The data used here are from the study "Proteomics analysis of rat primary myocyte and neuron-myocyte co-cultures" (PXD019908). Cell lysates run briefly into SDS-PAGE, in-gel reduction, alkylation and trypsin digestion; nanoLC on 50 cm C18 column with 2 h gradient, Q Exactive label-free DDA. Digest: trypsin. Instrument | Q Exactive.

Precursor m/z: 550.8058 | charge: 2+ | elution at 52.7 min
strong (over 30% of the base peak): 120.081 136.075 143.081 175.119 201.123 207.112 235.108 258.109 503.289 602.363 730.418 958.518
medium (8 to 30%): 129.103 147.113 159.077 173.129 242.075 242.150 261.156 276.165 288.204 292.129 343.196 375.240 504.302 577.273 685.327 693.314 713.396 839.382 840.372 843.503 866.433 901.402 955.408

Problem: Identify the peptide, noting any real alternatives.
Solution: AADLQVQVTR
Probability: 99%

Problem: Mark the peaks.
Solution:
  258.11 b3
  730.42 y6
  602.36 y5
  503.29 y4
  143.08 b2
  175.12 y1
  958.52 y8
  201.12 int(VT)
  843.50 y7
  173.13 int(VT-CO)
  713.40 y6-NH3
  276.17 y2
  375.24 y3
  242.15 int(LQ)